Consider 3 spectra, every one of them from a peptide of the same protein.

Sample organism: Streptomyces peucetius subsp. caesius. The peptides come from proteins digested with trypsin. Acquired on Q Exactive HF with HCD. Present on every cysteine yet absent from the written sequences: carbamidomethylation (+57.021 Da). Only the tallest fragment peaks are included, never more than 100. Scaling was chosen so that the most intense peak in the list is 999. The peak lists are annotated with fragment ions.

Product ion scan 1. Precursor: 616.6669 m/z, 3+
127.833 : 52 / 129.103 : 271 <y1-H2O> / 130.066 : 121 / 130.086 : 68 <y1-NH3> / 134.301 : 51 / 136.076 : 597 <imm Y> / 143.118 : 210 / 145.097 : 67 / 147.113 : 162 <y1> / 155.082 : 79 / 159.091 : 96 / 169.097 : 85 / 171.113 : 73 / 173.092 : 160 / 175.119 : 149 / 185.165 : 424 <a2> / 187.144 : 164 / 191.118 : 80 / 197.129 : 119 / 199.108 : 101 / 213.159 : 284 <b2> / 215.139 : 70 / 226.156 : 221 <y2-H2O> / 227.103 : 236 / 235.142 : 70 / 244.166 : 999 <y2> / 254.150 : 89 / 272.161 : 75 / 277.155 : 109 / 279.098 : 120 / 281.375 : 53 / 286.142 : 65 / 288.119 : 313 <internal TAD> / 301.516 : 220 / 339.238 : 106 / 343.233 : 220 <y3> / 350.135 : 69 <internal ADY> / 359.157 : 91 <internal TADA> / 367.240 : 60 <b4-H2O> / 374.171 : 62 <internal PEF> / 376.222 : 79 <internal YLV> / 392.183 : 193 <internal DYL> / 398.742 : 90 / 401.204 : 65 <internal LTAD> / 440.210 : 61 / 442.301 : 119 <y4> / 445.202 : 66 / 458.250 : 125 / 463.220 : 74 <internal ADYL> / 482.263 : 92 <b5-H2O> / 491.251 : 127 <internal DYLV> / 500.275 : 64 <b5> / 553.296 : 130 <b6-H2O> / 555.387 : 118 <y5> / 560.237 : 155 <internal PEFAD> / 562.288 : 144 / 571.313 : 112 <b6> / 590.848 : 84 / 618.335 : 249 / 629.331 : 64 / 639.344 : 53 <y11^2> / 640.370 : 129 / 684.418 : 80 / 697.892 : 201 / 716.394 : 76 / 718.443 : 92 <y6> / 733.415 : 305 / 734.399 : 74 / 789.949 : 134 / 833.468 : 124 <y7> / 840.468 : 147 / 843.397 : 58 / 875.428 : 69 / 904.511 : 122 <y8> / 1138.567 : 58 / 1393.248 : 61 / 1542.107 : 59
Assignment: VLTADAPEFADYLVVPK 99%

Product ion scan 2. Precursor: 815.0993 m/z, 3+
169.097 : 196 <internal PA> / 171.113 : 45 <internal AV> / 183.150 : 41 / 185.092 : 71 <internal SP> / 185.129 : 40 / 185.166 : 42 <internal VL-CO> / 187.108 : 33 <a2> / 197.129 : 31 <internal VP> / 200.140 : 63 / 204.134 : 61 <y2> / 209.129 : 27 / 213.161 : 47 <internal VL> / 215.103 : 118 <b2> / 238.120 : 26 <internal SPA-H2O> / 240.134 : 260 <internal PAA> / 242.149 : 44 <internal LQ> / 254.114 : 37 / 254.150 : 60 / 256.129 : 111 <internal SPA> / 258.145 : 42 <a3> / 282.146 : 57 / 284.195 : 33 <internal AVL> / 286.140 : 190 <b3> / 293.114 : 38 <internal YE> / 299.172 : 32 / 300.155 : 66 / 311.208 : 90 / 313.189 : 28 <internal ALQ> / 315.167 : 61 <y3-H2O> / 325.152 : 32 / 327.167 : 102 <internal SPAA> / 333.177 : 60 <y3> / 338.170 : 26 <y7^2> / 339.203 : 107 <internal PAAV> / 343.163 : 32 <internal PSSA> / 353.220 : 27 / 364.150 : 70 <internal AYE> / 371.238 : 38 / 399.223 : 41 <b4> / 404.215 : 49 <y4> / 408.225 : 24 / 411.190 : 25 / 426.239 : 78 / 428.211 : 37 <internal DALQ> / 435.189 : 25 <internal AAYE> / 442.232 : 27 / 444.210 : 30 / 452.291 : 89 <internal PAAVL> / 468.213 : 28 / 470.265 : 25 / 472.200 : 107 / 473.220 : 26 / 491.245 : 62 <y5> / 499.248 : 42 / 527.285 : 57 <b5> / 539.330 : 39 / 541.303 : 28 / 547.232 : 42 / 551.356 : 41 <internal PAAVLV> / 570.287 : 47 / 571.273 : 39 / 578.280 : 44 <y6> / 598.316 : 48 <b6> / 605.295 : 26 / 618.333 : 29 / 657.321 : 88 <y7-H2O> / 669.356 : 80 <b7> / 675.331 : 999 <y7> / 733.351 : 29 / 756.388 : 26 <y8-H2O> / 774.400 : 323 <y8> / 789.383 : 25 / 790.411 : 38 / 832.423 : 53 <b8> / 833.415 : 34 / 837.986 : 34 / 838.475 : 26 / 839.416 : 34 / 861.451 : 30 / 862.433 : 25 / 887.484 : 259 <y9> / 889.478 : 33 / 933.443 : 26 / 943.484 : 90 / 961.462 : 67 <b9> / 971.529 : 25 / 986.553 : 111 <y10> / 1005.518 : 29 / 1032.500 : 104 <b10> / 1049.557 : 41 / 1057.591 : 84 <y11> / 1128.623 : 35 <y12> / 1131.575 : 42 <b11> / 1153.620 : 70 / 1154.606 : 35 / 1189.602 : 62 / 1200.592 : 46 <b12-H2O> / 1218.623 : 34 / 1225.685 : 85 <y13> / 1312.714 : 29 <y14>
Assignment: VDALQAAYEAVSPAAVLVPSSAEGK 99%
Likely co-fragmented peptide: LADLWLDGATSLPSGASTAVAWSR, charge 3, m/z 815.75; its peaks: b2 185.129, b3 300.155, y5 618.333, y10 1005.518, y12 1189.602

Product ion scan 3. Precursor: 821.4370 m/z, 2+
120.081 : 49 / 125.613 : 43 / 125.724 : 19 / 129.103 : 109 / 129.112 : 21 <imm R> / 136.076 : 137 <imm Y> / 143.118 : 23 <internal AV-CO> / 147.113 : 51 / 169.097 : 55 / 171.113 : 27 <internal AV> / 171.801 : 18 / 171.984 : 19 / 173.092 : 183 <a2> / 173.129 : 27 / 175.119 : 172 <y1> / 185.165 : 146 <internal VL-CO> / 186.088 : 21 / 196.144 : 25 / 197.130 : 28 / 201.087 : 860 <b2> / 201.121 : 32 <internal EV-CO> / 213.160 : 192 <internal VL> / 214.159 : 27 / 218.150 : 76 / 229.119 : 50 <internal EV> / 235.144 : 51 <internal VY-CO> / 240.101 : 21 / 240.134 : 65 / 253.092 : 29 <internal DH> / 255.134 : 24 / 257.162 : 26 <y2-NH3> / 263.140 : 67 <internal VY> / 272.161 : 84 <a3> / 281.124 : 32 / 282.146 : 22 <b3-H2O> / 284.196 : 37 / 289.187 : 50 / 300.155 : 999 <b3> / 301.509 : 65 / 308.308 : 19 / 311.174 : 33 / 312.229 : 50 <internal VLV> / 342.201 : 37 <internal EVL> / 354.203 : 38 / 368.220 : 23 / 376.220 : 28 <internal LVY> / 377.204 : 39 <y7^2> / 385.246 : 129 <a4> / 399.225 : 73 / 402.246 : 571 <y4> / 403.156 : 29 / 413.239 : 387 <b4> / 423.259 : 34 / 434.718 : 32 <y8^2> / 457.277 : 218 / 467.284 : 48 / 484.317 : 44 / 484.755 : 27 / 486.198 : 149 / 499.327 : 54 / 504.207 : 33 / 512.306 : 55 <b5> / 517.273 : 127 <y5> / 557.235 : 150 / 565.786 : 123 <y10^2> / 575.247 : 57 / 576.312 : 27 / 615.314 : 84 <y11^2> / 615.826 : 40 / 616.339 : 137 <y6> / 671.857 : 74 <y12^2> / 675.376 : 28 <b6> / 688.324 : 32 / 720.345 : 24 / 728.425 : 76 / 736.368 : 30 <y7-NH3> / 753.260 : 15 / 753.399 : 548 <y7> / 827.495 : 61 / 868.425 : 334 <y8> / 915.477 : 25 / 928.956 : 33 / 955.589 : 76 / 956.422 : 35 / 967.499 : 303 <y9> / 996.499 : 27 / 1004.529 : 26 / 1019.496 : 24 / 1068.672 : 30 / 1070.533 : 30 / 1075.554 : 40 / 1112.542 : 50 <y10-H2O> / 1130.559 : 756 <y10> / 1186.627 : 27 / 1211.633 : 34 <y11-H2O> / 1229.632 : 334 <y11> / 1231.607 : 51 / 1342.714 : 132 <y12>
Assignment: AEVLVYVDHVDGAVR 99%

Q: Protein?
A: Electron transfer flavoprotein subunit alpha/FixB family protein (OGH68_04225, A0ABY6I1B5).

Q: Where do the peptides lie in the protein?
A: AEVLVYVDHVDGAVR (2-16), VLTADAPEFADYLVVPK (56-72), VDALQAAYEAVSPAAVLVPSSAEGK (73-97).

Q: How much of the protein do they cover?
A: 18%, that is 57 of 320 residues.